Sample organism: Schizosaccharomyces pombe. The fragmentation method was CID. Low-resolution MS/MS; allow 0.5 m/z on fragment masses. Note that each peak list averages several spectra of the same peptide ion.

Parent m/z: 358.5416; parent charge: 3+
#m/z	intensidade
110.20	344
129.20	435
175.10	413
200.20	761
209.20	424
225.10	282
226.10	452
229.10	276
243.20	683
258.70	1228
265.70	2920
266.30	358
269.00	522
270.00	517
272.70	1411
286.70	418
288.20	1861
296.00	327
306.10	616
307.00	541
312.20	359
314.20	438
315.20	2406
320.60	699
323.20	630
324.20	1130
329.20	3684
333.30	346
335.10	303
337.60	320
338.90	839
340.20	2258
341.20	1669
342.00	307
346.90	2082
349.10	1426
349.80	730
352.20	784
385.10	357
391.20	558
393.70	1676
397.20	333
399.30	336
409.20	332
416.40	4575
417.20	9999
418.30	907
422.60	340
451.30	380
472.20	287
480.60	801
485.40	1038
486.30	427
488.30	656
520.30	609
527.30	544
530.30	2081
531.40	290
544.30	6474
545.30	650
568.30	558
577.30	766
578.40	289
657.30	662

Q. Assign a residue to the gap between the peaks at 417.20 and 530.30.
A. A gap of 113.10 fits leucine or isoleucine (L/I), residue mass 113.08.

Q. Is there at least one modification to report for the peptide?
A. The answer is no.

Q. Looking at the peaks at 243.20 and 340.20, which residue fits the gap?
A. With a residue mass of 97.05, proline (P) matches the gap of 97.00.

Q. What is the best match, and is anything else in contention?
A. NKPGFIELR
ID confidence: 99%

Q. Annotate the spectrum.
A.
175.10,y1
225.10,b2-H2O
226.10,b2-NH3
243.20,b2
265.70,y4++
272.70,b5++
288.20,y2
312.20,a3
323.20,b3-NH3
329.20,b6++
340.20,b3
393.70,b7++
397.20,b4
416.40,y7++
417.20,y3
418.30,y3 M+1
480.60,y8++
530.30,y4
531.40,y4 M+1
544.30,b5
545.30,b5 M+1
657.30,b6

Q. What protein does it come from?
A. Prohibitin-2 (phb2, O94550), residues 248 to 256.

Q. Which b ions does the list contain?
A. b2, b3, b4, b5, b6 and b7.

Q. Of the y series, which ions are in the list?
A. y1, y2, y3, y4, y7 and y8.